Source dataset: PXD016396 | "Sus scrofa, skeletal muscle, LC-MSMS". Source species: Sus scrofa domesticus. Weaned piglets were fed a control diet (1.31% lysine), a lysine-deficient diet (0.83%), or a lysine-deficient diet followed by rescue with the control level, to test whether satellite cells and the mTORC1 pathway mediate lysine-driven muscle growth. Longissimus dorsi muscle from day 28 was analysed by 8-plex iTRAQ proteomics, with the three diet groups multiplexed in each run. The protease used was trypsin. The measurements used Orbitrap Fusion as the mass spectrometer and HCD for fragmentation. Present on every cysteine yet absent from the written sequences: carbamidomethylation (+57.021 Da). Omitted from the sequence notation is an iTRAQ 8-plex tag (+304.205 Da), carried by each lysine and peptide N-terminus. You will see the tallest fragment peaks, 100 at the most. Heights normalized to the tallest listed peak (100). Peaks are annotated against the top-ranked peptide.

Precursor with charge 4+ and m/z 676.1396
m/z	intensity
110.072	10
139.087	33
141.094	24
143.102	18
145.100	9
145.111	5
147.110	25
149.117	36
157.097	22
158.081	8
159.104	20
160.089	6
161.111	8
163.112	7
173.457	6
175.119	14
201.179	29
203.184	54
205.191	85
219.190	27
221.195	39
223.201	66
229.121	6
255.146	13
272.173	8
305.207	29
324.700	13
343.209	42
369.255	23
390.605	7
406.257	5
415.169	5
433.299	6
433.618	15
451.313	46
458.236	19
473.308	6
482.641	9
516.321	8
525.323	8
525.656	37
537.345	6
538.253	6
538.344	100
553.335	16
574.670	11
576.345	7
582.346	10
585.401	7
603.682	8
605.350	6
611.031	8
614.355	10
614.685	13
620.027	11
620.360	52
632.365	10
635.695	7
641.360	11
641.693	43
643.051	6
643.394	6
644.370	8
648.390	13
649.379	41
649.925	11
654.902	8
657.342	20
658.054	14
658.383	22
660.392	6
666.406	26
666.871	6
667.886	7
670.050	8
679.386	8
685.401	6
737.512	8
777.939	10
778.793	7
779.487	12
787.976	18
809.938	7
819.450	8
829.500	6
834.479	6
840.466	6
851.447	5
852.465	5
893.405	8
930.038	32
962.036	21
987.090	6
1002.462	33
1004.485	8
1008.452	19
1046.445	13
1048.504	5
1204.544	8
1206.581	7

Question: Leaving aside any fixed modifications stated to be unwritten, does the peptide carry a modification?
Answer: Yes, namely oxidation on M6.

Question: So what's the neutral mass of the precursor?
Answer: Using (m/z − 1.00728) × 4, the mass is 2700.529 Da.

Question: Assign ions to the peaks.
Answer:
  324.700 y3-H2O++
  369.255 b1++
  390.605 b2+++
  433.618 b3+++
  451.313 y1
  482.641 b4+++
  525.656 b5+++
  538.344 y2
  574.670 b6+++
  585.401 b2++
  603.682 b7+++
  641.693 b8+++
  648.390 y3-H2O
  649.379 y3-NH3
  649.925 b3++
  666.406 y3
  679.386 b9+++
  737.512 b1
  779.487 y4
  787.976 b5++
  962.036 b8++

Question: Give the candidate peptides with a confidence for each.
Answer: KKEFEM(ox)SNLQSK - confident